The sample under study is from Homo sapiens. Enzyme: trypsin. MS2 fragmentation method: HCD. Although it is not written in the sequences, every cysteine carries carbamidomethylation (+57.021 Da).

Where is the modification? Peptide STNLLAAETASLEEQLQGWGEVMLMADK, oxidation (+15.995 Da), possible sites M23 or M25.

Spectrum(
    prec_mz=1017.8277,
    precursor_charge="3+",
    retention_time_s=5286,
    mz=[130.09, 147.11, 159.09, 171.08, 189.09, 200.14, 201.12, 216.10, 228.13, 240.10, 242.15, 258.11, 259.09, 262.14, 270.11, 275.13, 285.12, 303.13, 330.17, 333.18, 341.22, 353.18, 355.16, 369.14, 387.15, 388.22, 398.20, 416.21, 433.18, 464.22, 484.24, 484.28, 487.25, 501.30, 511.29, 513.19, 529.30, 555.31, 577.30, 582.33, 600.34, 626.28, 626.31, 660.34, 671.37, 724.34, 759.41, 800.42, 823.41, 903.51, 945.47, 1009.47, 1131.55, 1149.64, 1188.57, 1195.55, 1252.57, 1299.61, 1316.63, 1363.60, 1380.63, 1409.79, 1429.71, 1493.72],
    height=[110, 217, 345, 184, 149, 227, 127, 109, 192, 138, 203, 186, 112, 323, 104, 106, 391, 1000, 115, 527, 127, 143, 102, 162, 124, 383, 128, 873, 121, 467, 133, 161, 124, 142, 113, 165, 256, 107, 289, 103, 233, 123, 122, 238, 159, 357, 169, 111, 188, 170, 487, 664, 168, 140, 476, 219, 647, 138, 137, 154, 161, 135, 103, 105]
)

The signal assigned to y4 at 464.22 and y5 at 577.30 is compatible with M23 and not with M25. The modification is located at M23, i.e. STNLLAAETASLEEQLQGWGEVM(+15.99)LMADK.

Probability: 99%
Peak annotations: 147.11 (y1) | 262.14 (y2) | 333.18 (y3) | 464.22 (y4) | 577.30 (y5) | 724.34 (y6) | 823.41 (y7) | 1009.47 (y9) | 1195.55 (y10) | 1252.57 (y11) | 1380.63 (y12) | 1493.72 (y13) | 189.09 (b2) | 303.13 (b3) | 416.21 (b4) | 529.30 (b5) | 600.34 (b6) | 671.37 (b7) | 800.42 (b8) | 130.09 (y1-NH3) | 660.34 (y6-CH4SO) | 759.41 (y7-CH4SO) | 945.47 (y9-CH4SO) | 1131.55 (y10-CH4SO) | 1188.57 (y11-CH4SO) | 1316.63 (y12-CH4SO) | 1363.60 (y12-NH3) | 1429.71 (y13-CH4SO) | 171.08 (b2-H2O) | 285.12 (b3-H2O) | 398.20 (b4-H2O) | 511.29 (b5-H2O) | 582.33 (b6-H2O) | 275.13 (a3) | 388.22 (a4) | 501.30 (a5) | 200.14 (internal NL-CO) | 201.12 (internal SL) | 216.10 (internal TN) | 228.13 (internal NL) | 240.10 (internal EQ-H2O) | 242.15 (internal QL) | 258.11 (internal EQ) | 259.09 (internal EE) | 330.17 (internal SLE) | 341.22 (internal NLL) | 369.14 (internal EEQ-H2O) | 387.15 (internal EEQ) | 433.18 (internal GEVM(+15.99)) | 159.09 (immonium W)